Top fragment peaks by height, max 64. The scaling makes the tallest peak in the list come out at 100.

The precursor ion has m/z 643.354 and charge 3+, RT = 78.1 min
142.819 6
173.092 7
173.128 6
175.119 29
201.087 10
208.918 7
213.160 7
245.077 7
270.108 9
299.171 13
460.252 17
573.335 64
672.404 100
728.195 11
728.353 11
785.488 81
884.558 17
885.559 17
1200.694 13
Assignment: AENSVGAVASSAVLVIK[Formyl]ER
How sure: 40%
Annotated peaks:
142.819 6 none
173.092 7 a2
173.128 6 none
175.119 29 y1
201.087 10 b2
208.918 7 none
213.160 7 int. VL
245.077 7 none
270.108 9 none
299.171 13 int. GAVA
460.252 17 y3
573.335 64 y4
672.404 100 y5
728.195 11 none
728.353 11 b8
785.488 81 y6
884.558 17 y7
885.559 17 y7 iso1
1200.694 13 y11

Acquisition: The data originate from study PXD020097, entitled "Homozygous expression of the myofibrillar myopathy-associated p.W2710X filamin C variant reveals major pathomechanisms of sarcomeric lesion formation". Sample organism: Mus musculus. The sample: material: soleus muscle fiber sarcoplasm, laser-microdissected; extract: tryptic digest. Proteins were proteolysed with trypsin. These spectra were measured on Q Exactive.